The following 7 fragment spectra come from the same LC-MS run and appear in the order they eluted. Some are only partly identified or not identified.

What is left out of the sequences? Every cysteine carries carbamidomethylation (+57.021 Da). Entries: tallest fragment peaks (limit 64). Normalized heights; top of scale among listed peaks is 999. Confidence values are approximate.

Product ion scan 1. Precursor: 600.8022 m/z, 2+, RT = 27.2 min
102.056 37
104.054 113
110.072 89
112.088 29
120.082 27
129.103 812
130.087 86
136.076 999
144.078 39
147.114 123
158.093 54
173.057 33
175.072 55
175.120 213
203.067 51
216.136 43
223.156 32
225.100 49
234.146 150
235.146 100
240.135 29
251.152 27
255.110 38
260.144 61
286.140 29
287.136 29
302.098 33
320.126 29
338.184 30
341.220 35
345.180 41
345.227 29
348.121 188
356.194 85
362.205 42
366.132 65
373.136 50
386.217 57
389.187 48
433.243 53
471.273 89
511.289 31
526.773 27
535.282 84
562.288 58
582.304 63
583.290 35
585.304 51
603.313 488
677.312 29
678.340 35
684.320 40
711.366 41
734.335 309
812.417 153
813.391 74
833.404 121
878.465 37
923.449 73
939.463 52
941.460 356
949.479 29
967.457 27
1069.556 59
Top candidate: MKETAEAALSK with a sodium ion in place of a proton (+21.982 Da) (unlocalised) (high)
Fragment assignments: immonium E 102.06, immonium M 104.05, y(1)-H2O 129.10, y(1)-NH3 130.09, y(1) 147.11, y(2)-H2O 216.14, y(2) 234.15, b(2) 260.14, b(3) 389.19, y(10)-NH3 2+ 526.77, y(10) 2+ 535.28, y(7) 711.37, y(8) 812.42, y(9)-H2O 923.45, a(9) 939.46, y(9) 941.46, b(9) 967.46, y(10) 1069.56

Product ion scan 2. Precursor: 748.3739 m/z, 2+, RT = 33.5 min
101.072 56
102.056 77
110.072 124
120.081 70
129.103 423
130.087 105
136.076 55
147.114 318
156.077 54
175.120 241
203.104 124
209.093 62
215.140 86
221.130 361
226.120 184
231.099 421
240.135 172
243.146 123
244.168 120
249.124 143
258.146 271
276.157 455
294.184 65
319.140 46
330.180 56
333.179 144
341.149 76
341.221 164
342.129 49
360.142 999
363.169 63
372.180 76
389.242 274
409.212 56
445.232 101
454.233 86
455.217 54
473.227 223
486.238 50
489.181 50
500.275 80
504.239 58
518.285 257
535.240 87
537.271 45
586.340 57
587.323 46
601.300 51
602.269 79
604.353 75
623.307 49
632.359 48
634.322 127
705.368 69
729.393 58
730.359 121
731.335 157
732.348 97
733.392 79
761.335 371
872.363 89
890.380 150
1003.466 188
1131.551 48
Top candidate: TFNKLEPESDGEK at M+2 (high)
Intensity explained: 40%
Backbone bonds with an ion: 9 of 12
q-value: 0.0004
Stretches of unproven order: T1-F2, P7-E8, S9-D10
Fragment assignments: immonium E 102.06, immonium F 120.08, y(1)-H2O 129.10, y(1)-NH3 130.09, y(1) 147.11, a(2) 221.13, b(2) 249.12, y(2)-H2O 258.15, y(2) 276.16, y(3) 333.18, b(3) 363.17, y(5) 535.24, b(5)-H2O 586.34, b(5)-NH3 587.32, b(5) 604.35, y(11) 2+ 623.31, b(6) 733.39, y(7) 761.34, y(8)-H2O 872.36, y(8) 890.38, y(9) 1003.47, y(10) 1131.55

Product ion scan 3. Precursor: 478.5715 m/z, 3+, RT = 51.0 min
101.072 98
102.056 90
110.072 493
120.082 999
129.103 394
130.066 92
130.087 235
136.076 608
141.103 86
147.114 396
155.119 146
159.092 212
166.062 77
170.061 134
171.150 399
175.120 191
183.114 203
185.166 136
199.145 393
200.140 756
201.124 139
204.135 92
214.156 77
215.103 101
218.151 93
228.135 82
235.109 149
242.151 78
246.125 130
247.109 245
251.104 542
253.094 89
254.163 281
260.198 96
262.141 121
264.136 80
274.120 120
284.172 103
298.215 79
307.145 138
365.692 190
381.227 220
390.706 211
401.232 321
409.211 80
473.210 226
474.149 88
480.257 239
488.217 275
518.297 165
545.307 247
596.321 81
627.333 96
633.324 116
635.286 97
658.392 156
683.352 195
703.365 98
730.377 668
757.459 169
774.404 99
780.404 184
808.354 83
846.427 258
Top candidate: QYVDFPSTNPHK at M+1 (very high)
Intensity explained: 35%
Backbone bonds with an ion: 6 of 11
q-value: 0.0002
Stretches of unproven order: Q1-F5, T8-N9
Fragment assignments: a(1) 101.07, immonium H 110.07, immonium F 120.08, y(1)-H2O 129.10, y(1)-NH3 130.09, immonium Y 136.08, y(1) 147.11, a(2) 264.14, b(2)-H2O 274.12, y(2) 284.17, y(3) 381.23, y(7) 2+ 390.71, b(4)-H2O 488.22, y(5) 596.32, b(5)-H2O 635.29, y(6) 683.35, y(7) 780.40

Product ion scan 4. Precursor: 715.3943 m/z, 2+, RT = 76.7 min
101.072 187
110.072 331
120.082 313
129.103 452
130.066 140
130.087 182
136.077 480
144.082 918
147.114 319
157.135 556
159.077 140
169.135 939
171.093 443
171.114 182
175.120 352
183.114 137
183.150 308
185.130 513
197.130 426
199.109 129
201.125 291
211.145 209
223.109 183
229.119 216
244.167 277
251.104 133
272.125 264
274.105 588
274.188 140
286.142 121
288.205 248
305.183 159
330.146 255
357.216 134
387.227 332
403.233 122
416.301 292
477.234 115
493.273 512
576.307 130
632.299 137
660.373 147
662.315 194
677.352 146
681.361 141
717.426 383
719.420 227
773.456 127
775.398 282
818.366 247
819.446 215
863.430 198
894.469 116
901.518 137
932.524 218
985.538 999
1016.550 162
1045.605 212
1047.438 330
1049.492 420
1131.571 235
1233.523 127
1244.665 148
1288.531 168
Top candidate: ALLDDQLEDIRK at M+1 (very high)
Intensity explained: 19%
Backbone bonds with an ion: 8 of 11
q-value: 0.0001
Stretches of unproven order: A1-L2, E8-D9, I10-R11
Fragment assignments: immonium Q 101.07, y(1)-H2O 129.10, y(1)-NH3 130.09, y(1) 147.11, a(2) 157.14, b(2) 185.13, y(3) 416.30, y(5) 660.37, y(6) 773.46, y(7) 901.52, y(8) 1016.55, y(9) 1131.57, y(10) 1244.67

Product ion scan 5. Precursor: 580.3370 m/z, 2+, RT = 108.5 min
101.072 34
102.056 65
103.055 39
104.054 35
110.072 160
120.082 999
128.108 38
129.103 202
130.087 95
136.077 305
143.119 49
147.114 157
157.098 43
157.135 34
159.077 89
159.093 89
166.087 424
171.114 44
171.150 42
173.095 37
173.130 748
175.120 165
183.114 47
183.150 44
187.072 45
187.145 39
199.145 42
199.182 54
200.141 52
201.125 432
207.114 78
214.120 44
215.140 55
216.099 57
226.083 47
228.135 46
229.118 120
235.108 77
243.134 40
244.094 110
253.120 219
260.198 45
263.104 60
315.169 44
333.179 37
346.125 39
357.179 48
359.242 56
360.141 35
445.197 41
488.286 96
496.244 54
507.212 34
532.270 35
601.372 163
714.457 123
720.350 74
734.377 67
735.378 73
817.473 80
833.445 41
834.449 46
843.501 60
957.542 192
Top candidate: SINELIELAR at M+2 (very high)
Intensity explained: 32%
Backbone bonds with an ion: 7 of 9
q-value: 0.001
Stretches of unproven order: S1-I2, L8-A9
Fragment assignments: immonium E 102.06, a(2) 173.13, y(1) 175.12, b(2)-H2O 183.11, b(2) 201.13, b(3) 315.17, int INE 357.18, y(3) 359.24, y(4) 488.29, y(5) 601.37, y(6) 714.46, y(7) 843.50, y(8) 957.54

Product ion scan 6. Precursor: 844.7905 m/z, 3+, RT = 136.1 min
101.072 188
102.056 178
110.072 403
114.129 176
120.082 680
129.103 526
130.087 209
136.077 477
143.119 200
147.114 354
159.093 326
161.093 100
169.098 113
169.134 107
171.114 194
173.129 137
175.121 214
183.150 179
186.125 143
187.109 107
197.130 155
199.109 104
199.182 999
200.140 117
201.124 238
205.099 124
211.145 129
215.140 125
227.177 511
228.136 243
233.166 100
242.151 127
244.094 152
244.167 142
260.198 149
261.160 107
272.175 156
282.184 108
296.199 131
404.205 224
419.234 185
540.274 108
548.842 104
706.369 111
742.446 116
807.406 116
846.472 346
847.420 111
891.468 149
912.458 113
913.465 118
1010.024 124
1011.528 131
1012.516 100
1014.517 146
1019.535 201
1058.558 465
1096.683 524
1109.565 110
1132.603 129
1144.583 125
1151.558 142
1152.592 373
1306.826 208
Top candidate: LLSTPTEQIRPISLEDFENSLK at M+2 (low)
Fragment assignments: immonium Q 101.07, immonium E 102.06, immonium F 120.08, y(1)-H2O 129.10, y(1)-NH3 130.09, y(1) 147.11, a(2) 199.18, b(2) 227.18, y(2) 260.20, b(3)-H2O 296.20, y(17) 2+ 1010.02, y(18) 2+ 1058.56, y(20) 2+ 1152.59

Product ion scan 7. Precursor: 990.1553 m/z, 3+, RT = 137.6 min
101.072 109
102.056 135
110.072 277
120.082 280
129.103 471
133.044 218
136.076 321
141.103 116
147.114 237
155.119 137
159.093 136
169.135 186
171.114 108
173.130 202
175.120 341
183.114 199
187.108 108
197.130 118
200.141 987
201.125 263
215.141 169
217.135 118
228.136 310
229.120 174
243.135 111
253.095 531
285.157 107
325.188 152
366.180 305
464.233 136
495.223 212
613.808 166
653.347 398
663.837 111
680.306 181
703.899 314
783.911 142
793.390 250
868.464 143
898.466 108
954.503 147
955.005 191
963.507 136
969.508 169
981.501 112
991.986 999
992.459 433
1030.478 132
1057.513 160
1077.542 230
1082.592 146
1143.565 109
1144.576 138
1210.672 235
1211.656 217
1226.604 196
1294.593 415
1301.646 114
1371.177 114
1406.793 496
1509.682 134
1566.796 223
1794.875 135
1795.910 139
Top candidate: unassigned

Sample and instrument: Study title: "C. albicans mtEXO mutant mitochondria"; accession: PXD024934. Organism of origin: Candida albicans. Recorded for this sample: material: isolated mitochondria; extract: FASP trypsin digest. Digest: trypsin. Acquired on LTQ Orbitrap Elite with HCD.